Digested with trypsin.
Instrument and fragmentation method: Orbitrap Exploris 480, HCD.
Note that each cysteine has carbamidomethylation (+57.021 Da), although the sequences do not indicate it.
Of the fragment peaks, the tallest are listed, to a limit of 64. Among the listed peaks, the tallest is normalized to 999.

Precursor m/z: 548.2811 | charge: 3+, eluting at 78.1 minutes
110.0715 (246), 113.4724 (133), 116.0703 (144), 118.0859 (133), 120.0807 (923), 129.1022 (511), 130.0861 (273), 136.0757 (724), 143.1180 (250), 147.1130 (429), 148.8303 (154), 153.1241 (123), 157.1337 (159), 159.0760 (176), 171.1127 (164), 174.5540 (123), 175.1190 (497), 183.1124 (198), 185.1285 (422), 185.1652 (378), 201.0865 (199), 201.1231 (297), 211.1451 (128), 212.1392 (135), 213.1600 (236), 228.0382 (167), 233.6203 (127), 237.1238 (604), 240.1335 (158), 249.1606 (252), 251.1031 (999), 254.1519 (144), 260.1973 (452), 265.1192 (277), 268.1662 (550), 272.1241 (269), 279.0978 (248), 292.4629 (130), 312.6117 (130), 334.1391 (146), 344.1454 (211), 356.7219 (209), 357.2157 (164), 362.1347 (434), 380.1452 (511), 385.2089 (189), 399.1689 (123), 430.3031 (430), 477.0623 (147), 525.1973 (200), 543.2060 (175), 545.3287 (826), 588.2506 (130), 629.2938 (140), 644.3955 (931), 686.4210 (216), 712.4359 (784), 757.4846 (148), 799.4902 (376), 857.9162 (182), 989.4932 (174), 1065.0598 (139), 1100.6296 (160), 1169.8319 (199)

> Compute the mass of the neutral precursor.
M = (m/z − 1.00728) × 3 = 1641.821 Da.

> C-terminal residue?
Lysine (K).

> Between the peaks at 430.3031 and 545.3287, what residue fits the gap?
The gap equals 115.0256 and corresponds to aspartate (D), which has a residue mass of 115.0269.

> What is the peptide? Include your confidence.
DYTYIDDIVDGILK
ID confidence: 99%
Next best: none

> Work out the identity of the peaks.
y1 147.1130
y2 260.1973
y4 430.3031
y5 545.3287
y6 644.3955
y7 757.4846
y10 1100.6296
b2 279.0978
b3 380.1452
b4 543.2060
y1-H2O 129.1022
y1-NH3 130.0861
b3-H2O 362.1347
b4-H2O 525.1973
a2 251.1031
internal-VDG 272.1241
internal-IDD 344.1454
internal-IVDG 385.2089
immonium Y 136.0757

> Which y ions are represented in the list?
y1, y2, y4, y5, y6, y7 and y10.

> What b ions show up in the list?
b2, b3 and b4.

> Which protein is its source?
SDR family NAD(P)-dependent oxidoreductase (GQ588_09950, A0A857DKN3), residues 224 to 237.